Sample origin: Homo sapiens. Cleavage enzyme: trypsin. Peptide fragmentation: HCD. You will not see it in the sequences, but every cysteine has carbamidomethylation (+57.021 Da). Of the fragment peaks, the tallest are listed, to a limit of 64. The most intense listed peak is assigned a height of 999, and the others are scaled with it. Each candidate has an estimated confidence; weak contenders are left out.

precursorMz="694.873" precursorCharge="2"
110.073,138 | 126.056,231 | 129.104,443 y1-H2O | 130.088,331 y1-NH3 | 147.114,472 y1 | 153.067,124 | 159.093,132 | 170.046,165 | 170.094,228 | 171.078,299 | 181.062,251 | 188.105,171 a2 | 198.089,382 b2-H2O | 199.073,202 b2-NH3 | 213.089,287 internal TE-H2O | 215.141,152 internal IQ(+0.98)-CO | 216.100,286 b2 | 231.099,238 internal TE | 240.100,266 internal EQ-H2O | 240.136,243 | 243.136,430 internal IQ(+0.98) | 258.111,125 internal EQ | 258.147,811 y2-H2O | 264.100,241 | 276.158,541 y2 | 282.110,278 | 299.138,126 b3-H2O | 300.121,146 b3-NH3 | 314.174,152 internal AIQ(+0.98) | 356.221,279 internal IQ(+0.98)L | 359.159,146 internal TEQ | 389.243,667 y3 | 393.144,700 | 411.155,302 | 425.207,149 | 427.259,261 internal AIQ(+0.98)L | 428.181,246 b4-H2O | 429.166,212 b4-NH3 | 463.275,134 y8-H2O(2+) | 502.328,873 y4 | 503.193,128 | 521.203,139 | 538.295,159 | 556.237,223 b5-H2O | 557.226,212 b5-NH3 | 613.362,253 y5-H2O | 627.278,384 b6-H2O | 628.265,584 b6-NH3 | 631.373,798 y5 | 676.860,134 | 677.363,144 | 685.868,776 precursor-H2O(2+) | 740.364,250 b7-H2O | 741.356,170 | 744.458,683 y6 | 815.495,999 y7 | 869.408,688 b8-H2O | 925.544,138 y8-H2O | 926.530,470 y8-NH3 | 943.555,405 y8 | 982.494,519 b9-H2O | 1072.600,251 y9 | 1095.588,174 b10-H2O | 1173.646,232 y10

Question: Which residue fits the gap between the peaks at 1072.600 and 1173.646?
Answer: The gap equals 101.046 and corresponds to threonine (T), which has a residue mass of 101.048.

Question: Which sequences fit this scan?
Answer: QSTEQAIQ(+0.98)LLEK
Confidence in the match: high
Also possible: -

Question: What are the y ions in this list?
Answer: y1, y2, y3, y4, y5, y6, y7, y8, y9 and y10.

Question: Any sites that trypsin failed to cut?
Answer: None present.